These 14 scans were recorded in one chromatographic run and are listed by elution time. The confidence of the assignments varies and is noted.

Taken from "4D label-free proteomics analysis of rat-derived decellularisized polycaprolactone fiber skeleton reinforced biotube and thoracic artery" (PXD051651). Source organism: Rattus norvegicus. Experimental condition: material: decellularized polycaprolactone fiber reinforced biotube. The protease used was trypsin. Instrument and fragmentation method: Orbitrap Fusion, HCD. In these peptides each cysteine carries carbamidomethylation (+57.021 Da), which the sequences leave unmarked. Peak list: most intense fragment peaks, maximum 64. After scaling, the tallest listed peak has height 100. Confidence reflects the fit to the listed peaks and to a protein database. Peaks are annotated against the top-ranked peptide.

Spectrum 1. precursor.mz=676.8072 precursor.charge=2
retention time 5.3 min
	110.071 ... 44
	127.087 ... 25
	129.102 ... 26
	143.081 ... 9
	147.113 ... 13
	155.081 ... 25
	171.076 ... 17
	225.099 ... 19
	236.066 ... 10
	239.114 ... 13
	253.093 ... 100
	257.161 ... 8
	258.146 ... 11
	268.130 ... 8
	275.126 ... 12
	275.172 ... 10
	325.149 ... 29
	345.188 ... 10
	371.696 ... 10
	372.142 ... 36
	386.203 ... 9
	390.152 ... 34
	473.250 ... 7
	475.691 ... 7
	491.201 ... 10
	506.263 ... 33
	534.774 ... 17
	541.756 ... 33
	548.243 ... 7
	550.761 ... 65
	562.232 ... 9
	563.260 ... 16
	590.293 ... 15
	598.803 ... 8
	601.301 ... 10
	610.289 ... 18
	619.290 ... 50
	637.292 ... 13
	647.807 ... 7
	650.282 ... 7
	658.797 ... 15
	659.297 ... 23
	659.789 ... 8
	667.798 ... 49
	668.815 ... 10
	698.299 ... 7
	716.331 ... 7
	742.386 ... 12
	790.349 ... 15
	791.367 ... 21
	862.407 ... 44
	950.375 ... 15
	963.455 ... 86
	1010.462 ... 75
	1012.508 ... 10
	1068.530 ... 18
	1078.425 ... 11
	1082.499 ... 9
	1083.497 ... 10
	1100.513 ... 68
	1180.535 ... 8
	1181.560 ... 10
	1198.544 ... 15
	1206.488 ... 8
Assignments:
| m/z | ion |
|---|---|
| 147.11 | y1 +K |
| 275.17 | y2 +Q |
| 563.26 | y4 +CQ |
| 791.37 | y6 +DL |
| 862.41 | y7 +A |
| 963.46 | y8 +T |
| 1100.51 | y9 +H |
| 550.76 | y9^2 |
| 619.29 | y10^2 +H |
| 253.09 | b2 +DH |
| 390.15 | b3 +H |
| 491.20 | b4 +T |
| 562.23 | b5 +A |
| 790.35 | b7 +DL |
| 950.38 | b8 +C |
| 475.69 | b8^2 |
| 1078.43 | b9 +Q |
| 1206.49 | b10 +Q |
| 129.10 | y1-H2O |
| 257.16 | y2-H2O |
| 258.15 | y2-NH3 |
| 386.20 | y3-NH3 |
| 1082.50 | y9-H2O |
| 1083.50 | y9-NH3 |
| 541.76 | y9-H2O^2 |
| 610.29 | y10-H2O^2 |
| 372.14 | b3-H2O |
| 225.10 | a2 |
| 667.80 | prec-H2O^2 |
| 239.11 | internal HT |
| 275.13 | internal HH |
| 110.07 | immonium H |
Matches:
#1 DHHTADLCQQK (prob. 0.99)
Modifications: only the fixed ones | Intensity explained: 64%

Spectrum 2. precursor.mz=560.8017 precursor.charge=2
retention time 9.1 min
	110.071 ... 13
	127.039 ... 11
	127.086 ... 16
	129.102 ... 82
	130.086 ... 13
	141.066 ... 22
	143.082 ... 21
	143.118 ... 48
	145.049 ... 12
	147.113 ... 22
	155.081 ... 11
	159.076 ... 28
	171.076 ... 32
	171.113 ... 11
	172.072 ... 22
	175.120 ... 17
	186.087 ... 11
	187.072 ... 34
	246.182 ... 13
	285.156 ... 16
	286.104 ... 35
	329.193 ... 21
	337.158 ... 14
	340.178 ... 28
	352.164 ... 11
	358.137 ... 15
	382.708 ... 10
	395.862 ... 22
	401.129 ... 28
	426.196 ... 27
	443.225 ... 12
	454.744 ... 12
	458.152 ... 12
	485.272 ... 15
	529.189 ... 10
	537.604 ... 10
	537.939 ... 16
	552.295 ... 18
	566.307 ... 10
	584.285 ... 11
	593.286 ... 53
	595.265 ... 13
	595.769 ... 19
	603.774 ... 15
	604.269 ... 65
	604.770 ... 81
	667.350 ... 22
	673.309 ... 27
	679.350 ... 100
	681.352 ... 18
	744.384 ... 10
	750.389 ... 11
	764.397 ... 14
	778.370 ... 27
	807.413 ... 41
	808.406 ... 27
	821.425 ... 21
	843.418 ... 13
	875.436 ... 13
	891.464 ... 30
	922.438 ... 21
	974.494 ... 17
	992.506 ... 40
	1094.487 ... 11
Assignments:
| m/z | ion |
|---|---|
| 147.11 | y1 +K |
| 246.18 | y2 +V |
| 778.37 | y7 |
| 891.46 | y8 +L |
| 992.51 | y9 +T |
| 744.38 | b7 |
| 875.44 | b8 +M |
| 974.49 | b9 +V |
| 129.10 | y1-H2O |
| 130.09 | y1-NH3 |
| 552.30 | prec-NH3^2 |
Matches:
#1 KTLNTEGMVK (prob. 0.90)
Modifications: none | Intensity explained: 19%

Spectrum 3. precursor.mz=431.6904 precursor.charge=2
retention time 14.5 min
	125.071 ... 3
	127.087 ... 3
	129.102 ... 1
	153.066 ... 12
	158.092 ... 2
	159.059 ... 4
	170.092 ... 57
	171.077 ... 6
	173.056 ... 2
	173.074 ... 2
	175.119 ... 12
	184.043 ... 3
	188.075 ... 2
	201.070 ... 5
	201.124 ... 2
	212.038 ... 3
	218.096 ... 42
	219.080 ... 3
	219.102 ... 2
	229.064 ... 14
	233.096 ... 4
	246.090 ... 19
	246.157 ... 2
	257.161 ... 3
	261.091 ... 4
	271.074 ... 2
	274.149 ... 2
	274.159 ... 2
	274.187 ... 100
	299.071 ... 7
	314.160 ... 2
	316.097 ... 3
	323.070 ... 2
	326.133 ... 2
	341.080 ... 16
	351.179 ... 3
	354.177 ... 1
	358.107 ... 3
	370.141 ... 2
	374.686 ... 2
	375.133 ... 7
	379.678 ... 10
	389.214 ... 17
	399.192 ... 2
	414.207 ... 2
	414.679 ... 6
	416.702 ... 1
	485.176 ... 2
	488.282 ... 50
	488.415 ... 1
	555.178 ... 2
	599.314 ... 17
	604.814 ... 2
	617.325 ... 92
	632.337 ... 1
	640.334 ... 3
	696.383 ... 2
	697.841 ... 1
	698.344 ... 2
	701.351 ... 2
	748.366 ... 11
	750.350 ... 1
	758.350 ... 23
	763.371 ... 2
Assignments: none
Matches: none found

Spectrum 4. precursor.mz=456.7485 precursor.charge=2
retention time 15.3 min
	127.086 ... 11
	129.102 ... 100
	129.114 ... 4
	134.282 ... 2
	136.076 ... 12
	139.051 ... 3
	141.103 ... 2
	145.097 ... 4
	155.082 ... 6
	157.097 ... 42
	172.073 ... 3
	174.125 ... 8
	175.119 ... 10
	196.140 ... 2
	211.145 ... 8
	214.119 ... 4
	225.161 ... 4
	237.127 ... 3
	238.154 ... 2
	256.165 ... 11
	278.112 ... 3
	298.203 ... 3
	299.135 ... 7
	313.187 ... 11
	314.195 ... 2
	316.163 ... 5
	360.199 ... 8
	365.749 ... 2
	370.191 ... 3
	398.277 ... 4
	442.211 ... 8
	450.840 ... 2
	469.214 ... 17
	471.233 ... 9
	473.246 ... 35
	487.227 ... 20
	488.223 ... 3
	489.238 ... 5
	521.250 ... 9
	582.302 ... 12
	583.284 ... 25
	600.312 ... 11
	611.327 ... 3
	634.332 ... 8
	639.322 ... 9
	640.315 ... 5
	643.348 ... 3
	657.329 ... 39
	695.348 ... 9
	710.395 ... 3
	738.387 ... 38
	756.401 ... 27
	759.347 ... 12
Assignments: none
Matches: none found

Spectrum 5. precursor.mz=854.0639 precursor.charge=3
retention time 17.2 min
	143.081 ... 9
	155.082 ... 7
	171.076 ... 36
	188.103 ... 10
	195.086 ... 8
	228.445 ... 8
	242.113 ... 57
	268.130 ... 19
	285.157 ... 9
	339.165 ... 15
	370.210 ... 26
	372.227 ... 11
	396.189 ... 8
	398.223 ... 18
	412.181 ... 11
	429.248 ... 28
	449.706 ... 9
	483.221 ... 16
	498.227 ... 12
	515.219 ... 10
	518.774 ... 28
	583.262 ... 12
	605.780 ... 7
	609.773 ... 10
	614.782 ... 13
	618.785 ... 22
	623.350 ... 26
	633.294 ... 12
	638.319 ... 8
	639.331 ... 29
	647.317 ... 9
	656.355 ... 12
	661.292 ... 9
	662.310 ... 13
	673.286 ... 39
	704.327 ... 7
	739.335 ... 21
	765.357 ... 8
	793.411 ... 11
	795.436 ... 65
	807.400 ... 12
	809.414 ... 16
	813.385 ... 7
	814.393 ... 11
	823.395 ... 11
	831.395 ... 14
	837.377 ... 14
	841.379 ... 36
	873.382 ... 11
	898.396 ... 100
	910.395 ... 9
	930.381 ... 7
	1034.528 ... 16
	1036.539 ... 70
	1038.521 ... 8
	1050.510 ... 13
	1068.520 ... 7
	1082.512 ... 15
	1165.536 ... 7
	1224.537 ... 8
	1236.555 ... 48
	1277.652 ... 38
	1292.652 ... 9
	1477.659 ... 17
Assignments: none
Matches: unidentified

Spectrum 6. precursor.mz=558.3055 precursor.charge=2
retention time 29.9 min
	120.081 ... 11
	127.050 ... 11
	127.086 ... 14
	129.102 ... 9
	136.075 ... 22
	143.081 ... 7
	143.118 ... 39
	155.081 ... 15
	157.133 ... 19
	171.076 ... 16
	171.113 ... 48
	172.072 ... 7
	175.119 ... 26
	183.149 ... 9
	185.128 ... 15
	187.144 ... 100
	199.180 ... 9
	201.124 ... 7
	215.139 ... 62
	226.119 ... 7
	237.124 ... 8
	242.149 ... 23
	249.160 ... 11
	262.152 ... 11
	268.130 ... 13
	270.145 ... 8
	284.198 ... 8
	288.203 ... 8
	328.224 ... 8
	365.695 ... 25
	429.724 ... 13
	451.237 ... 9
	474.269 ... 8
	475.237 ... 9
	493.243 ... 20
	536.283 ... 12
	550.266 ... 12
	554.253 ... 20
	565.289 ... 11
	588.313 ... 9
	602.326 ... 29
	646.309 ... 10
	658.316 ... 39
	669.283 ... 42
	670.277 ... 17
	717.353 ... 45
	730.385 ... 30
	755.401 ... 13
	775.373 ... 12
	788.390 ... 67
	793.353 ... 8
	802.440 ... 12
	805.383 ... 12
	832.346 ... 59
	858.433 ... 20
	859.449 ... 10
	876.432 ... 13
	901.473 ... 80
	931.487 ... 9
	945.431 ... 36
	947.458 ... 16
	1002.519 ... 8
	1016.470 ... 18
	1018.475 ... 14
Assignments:
| m/z | ion |
|---|---|
| 175.12 | y1 +R |
| 288.20 | y2 +I |
| 474.27 | y4 +GE |
| 602.33 | y5 +Q |
| 717.35 | y6 +D |
| 788.39 | y7 +A |
| 901.47 | y8 +L |
| 451.24 | y8^2 |
| 215.14 | b2 +TL |
| 328.22 | b3 +L |
| 187.14 | a2 |
Matches:
#1 TLLADQGEIR (prob. 0.95)
Modifications: none | Intensity explained: 33%

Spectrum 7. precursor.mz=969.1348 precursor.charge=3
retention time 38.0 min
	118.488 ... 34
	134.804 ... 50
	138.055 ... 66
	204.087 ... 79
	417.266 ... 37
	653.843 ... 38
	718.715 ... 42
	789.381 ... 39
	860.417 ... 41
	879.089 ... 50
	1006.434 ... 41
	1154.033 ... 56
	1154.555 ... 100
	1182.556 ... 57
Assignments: none
Matches: unidentified

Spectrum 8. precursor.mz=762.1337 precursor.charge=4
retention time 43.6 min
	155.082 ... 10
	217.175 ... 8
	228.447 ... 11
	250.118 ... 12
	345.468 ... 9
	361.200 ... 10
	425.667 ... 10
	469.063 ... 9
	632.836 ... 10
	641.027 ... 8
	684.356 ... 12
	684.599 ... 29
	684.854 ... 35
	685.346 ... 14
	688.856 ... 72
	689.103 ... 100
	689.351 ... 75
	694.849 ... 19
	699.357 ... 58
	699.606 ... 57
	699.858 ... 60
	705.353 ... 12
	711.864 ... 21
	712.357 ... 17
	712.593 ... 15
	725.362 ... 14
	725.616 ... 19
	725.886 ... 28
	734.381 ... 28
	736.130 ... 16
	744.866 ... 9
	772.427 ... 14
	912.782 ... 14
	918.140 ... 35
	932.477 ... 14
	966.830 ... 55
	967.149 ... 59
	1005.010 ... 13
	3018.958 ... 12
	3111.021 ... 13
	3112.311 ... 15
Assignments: none
Matches: no reliable match

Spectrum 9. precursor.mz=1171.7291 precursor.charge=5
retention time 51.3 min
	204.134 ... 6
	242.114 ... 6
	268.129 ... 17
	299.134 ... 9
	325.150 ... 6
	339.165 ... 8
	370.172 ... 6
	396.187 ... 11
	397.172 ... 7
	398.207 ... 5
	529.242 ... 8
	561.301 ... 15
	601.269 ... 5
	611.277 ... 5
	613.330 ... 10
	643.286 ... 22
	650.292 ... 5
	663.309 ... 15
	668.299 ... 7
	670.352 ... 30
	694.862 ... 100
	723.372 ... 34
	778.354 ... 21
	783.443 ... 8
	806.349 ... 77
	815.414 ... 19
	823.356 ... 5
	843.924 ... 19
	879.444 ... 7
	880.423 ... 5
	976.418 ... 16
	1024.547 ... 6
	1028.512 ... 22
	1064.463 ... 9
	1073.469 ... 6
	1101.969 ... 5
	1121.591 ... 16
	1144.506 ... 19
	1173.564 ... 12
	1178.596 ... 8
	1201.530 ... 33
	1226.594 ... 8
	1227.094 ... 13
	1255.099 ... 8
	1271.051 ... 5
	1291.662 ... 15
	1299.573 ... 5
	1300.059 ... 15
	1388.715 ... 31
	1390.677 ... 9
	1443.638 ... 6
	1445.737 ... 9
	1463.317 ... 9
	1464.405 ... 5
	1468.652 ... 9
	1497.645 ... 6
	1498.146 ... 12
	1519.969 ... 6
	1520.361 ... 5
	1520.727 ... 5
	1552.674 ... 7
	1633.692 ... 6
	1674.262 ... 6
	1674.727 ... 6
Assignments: none
Matches: unassigned

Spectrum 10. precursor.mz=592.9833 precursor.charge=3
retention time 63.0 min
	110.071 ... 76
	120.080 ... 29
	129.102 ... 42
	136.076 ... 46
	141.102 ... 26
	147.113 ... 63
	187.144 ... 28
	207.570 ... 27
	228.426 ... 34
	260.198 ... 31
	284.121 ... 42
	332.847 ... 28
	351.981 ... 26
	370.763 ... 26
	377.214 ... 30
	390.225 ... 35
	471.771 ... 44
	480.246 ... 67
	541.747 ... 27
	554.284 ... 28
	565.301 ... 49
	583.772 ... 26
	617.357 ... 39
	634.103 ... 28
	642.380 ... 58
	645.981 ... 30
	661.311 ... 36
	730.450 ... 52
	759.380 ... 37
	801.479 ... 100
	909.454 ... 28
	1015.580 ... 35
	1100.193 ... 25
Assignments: none
Matches: not identified

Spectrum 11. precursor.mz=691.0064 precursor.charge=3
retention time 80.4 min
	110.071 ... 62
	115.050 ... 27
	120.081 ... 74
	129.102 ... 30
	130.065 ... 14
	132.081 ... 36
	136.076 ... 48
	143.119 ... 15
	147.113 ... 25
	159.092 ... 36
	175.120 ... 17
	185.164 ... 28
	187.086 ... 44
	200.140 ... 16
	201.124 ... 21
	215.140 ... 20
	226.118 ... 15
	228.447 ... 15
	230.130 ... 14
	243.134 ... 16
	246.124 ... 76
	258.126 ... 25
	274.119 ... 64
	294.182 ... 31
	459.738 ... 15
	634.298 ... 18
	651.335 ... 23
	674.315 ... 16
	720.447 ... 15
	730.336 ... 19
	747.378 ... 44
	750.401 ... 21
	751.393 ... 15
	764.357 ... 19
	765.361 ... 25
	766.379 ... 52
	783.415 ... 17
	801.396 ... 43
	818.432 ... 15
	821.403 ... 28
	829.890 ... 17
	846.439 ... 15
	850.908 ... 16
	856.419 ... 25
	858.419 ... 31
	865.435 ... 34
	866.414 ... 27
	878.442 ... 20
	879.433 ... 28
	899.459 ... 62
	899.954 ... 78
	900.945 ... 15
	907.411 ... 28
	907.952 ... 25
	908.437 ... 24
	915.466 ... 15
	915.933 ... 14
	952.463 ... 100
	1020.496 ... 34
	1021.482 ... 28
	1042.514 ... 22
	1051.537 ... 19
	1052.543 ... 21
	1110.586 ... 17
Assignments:
| m/z | ion |
|---|---|
| 147.11 | y1 +K |
| 294.18 | y2 +F |
| 651.34 | y5 +DEI |
| 750.40 | y6 +V |
| 865.44 | y7 +D |
| 952.46 | y8 +S |
| 1051.54 | y9 +V |
| 801.40 | y14^2 |
| 899.46 | y16^2 +PV |
| 274.12 | b2 +SW |
| 907.41 | b8 |
| 1020.50 | b9 +L |
| 129.10 | y1-H2O |
| 634.30 | y5-NH3 |
| 246.12 | a2 |
| 215.14 | internal EL-CO |
| 243.13 | internal EL |
| 110.07 | immonium H |
| 120.08 | immonium F |
| 159.09 | immonium W |
| 899.95 | y16^2 M+1 |
| 1052.54 | y9 M+1 |
Matches:
#1 SWPVHNGELVSDVDEIFK (prob. 0.99)
Modifications: none | Intensity explained: 49%

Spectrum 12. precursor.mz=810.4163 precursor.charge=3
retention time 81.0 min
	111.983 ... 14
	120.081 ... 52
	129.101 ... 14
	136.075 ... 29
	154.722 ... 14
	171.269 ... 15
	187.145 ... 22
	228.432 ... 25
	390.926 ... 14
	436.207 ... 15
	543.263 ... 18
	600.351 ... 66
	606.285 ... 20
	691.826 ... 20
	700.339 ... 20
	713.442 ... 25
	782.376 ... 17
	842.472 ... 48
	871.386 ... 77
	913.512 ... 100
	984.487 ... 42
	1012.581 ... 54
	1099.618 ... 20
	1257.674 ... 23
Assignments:
| m/z | ion |
|---|---|
| 600.35 | y5 |
| 713.44 | y6 +L |
| 842.47 | y7 +E |
| 913.51 | y8 +A |
| 1012.58 | y9 +V |
| 1099.62 | y10 +S |
| 1257.67 | y12 +GT |
| 871.39 | b8 |
| 436.21 | b8^2 |
| 984.49 | b9 +L |
| 543.26 | b10^2 +T |
| 129.10 | y1-H2O |
| 606.29 | b12-H2O^2 |
| 700.34 | b14-H2O^2 |
| 120.08 | immonium F |
Matches:
#1 FHDSSSPLLTSGTSVAELPWAVK (prob. 0.90)
Modifications: none | Intensity explained: 78%

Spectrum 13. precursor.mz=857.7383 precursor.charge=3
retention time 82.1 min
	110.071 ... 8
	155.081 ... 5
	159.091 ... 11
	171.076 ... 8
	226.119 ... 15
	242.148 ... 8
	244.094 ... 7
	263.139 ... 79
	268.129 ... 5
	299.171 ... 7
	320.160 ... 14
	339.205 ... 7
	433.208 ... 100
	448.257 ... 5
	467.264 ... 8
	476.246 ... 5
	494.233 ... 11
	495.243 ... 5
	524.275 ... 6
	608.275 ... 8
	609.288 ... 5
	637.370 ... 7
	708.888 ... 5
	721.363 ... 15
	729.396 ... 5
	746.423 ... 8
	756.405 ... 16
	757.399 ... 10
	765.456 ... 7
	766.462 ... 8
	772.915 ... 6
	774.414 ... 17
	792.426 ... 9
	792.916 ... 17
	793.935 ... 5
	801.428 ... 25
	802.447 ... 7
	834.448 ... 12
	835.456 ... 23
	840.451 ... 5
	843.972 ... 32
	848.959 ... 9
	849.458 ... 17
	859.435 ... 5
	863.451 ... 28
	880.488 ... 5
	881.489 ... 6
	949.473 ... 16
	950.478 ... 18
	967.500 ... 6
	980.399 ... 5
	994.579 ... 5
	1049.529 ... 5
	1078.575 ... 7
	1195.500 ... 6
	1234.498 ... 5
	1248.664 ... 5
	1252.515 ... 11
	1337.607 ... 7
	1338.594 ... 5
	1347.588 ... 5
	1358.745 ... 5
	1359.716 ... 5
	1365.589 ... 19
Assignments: none
Matches: none found

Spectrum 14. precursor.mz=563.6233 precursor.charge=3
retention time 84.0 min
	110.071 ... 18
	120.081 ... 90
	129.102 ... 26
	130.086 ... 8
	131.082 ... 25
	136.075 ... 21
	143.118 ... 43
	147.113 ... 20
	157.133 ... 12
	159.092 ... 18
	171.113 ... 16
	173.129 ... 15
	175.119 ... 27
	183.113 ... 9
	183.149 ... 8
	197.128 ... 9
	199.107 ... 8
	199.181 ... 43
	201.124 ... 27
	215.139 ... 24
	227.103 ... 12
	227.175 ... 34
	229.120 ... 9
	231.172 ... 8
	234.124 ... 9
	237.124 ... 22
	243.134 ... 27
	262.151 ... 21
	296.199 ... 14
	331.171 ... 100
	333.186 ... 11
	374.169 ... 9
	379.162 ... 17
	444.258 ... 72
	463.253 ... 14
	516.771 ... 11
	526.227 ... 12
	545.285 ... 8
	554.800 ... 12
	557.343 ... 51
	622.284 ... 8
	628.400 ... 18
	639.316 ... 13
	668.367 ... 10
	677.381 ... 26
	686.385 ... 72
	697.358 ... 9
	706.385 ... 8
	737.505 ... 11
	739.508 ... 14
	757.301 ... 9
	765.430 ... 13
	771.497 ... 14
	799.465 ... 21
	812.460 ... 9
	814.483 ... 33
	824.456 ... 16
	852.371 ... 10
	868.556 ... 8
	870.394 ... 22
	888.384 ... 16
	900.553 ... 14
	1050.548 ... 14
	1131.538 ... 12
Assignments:
| m/z | ion |
|---|---|
| 147.11 | y1 +K |
| 463.25 | y4 +STQ |
| 677.38 | y6 +LT |
| 824.46 | y7 +F |
| 1050.55 | y9 +PE |
| 379.16 | b3 +TYN |
| 526.23 | b4 +F |
| 639.32 | b5 +L |
| 129.10 | y1-H2O |
| 130.09 | y1-NH3 |
| 516.77 | y9-H2O^2 |
| 622.28 | b5-NH3 |
| 237.12 | a2 |
| 120.08 | immonium F |
| 136.08 | immonium Y |
Matches:
#1 TYNFLPEFLTSTQK (prob. 0.99)
Modifications: none | Intensity explained: 24%